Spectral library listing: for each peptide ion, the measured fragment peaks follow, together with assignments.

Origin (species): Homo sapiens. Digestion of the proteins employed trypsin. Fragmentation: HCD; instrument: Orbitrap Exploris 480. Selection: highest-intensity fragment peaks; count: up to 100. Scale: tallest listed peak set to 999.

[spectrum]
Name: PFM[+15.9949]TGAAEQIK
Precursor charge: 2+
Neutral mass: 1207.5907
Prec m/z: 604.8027
MZ           height       annotation
======================================
110.07       45
120.08       122          F immonium
129.10       115          y(1)-H2O+
130.09       114          y(1)-NH3+
136.08       23
147.11       254          y(1)+
175.12       23
183.11       31
185.09       24
186.09       25
199.18       50
201.12       82
203.10       22
214.09       139
215.14       29
217.13       965          a(2)+
217.14       27
227.18       27
229.09       32
229.12       23
240.10       23           internal-EQ-H2O
244.13       37
245.10       26
245.13       662          b(2)+
249.09       32           internal-M[+15.9949]T
258.11       33           internal-EQ
260.20       103          y(2)+
295.11       120          internal-FM[+15.9949]
328.17       53           b(3)-CH4SO+
329.15       35           internal-AEQ
346.18       25
346.66       35
357.21       26
370.24       36           y(3)-H2O+
371.23       45           y(3)-NH3+
388.26       77           y(3)+
392.16       448          b(3)+
396.16       25           internal-FM[+15.9949]T
400.22       22           y(8)-H2O++
402.17       23
411.18       35
441.74       23
448.19       25
449.19       22
450.74       27           y(9)-CH4SO++
465.22       24           a(4)+
473.74       62           y(9)-H2O++
475.20       30           b(4)-H2O+
482.74       75           y(9)++
490.73       22
493.21       82           b(4)+
502.26       76
515.27       30
517.30       84           y(4)+
524.28       52           y(10)-CH4SO++
547.27       136          y(10)-H2O++
550.23       39           b(5)+
550.76       41
556.28       178          y(10)++
557.27       28           b(6)-CH4SO+
558.25       43
563.80       87
572.80       389          prec-CH4SO++
582.79       26
588.34       180          y(5)+
593.28       24           a(6)+
595.80       246          prec-H2O++
596.26       24
621.27       42           b(6)+
632.34       45
659.37       147          y(6)+
671.34       33
674.30       40           b(7)-H2O+
692.31       86           b(7)+
716.39       469          y(7)+
744.33       38
757.35       22           b(8)-CH4SO+
779.41       39
799.43       63           y(8)-H2O+
817.44       999          y(8)+
821.35       88           b(8)+
838.38       23
850.40       51
852.40       47
873.45       23
875.42       52
881.39       51
885.41       45           b(9)-CH4SO+
900.48       417          y(9)-CH4SO+
907.47       22
931.39       32           b(9)-H2O+
946.46       49           y(9)-H2O+
949.41       131          b(9)+
964.48       846          y(9)+
979.45       42
1047.55      145          y(10)-CH4SO+
1062.49      26           b(10)+
1063.50      37
1111.47      22
1111.55      298          y(10)+
Probability correct: 99%